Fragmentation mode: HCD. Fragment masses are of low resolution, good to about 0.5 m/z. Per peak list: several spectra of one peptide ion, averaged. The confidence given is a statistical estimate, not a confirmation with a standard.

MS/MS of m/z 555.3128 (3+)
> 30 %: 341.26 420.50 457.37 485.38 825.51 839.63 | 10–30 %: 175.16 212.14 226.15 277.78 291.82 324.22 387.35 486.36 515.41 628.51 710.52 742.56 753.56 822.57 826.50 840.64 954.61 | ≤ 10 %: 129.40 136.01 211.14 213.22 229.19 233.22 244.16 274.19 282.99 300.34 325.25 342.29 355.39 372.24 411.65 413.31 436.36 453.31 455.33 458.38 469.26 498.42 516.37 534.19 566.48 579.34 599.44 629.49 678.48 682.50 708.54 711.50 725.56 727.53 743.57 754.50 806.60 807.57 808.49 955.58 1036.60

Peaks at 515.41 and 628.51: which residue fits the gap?
Observed 113.10, residue mass 113.08, matched to leucine or isoleucine (L/I).

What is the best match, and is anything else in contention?
ARGSLPQDPNLQLVR, probability 99%

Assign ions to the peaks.
- 839.63: y7
- 485.38: b5
- 825.51: b8
- 457.37: a5
- 420.50: y7²⁺
- 742.56: y6
- 628.51: y5
- 515.41: y4
- 840.64: y7+i
- 954.61: y8
- 710.52: b7
- 175.16: y1
- 387.35: y3
- 826.50: b8+i
- 486.36: b5+i
- 822.57: y7-NH3
- 291.82: b6²⁺
- 372.24: b4
- 274.19: y2
- 743.57: y6+i
- 808.49: b8-NH3
- 629.49: y5+i
- 725.56: y6-NH3
- 516.37: y4+i
- 498.42: y4-NH3
- 955.58: y8+i
- 711.50: b7+i
- 413.31: b8²⁺
- 1036.60: b10